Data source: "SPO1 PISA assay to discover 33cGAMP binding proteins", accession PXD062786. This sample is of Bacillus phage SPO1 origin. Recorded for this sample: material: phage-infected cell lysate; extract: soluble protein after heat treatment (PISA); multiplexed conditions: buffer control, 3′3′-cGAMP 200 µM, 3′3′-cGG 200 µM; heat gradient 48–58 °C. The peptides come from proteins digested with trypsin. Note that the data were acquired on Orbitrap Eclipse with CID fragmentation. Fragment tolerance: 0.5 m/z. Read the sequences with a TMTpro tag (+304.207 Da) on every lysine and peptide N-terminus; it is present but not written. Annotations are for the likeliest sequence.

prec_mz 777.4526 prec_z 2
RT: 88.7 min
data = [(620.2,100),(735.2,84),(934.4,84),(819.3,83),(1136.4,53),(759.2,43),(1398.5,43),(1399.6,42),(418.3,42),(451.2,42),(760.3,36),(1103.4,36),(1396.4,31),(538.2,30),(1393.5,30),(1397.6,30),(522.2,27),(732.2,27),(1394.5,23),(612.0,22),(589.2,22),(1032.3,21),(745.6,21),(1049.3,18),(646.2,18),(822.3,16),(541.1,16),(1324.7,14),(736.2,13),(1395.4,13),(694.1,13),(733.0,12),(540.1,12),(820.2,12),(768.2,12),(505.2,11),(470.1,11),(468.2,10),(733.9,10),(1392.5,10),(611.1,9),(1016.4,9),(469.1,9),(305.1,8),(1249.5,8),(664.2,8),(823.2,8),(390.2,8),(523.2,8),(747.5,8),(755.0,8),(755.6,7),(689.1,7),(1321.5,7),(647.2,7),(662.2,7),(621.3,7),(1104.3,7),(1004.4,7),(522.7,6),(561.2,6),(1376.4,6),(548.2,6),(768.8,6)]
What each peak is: y1 +K 451.2, y2 +A 522.2, y4 +PI 732.2, y5 +S 819.3, y6 +D 934.4, y7 +N[Deamidated] 1049.3, y8 +S 1136.4, b1 +I 418.3, b2 +S 505.2, b3 +N[Deamidated] 620.2, b4 +D 735.2, b5 +S 822.3, b7 +PI 1032.3, b8 +A 1103.4, a1 390.2, a7 1004.4, precursor-18(2+) 768.2, b3 13C 621.3, b4 13C 736.2, y5 13C 820.2, b5 13C 823.2, b8 13C 1104.3
First choice: ISN[Deamidated]DSPIAK
ID confidence: very high, 99%
Mass error: -3.3 ppm | Intensity explained: 52% | Neutral mass: 1552.891 Da